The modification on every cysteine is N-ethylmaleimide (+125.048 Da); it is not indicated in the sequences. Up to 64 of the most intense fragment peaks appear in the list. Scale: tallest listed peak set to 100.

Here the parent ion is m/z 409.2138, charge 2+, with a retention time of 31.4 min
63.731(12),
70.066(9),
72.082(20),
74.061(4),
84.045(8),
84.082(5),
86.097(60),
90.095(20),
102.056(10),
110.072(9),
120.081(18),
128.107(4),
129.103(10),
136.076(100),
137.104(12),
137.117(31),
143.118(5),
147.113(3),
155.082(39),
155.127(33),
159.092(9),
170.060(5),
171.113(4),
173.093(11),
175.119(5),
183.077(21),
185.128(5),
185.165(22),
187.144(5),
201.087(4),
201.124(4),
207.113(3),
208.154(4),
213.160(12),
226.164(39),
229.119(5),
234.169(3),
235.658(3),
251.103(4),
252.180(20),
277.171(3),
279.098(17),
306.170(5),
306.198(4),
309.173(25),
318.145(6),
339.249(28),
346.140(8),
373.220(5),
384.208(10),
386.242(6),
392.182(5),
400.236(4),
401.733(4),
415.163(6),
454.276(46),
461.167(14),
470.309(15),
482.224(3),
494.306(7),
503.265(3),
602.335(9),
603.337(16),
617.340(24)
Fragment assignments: 155.127 = y1; 226.164 = y2; 339.249 = y3; 454.276 = y4; 617.340 = y5; 309.173 = y5²⁺; 201.087 = b2; 137.117 = y1-H2O; 208.154 = y2-H2O; 183.077 = b2-H2O; 346.140 = b3-H2O; 461.167 = b4-H2O; 102.056 = a1; 173.093 = a2; 185.128 = int LA; 201.124 = int DL-CO; 229.119 = int DL; 251.103 = int YD-CO; 279.098 = int YD; 392.182 = int YDL; 84.045 = immonium E-H2O; 86.097 = immonium L/I; 136.076 = immonium Y
Call: EAYDLAK[Label:13C(6)15N(2)] [near certain]
Mass error: +2.6 ppm
Explained intensity: 58%
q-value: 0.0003
Protein match: Kinesin light chain (Klc, P46824)
Protein positions: 469-475

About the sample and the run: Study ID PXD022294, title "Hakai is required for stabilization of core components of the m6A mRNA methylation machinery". Organism: Drosophila melanogaster. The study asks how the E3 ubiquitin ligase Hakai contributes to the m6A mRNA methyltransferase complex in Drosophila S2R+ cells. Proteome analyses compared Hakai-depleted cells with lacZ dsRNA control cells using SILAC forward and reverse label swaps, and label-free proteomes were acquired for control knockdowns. Recorded for this sample: strain: S2R+; material: cells; silac mix: Hakai knockdown (heavy) vs lacZ control knockdown (light), forward. The peptides result from digestion with trypsin. Spectra from Q Exactive Plus, fragmentation method HCD.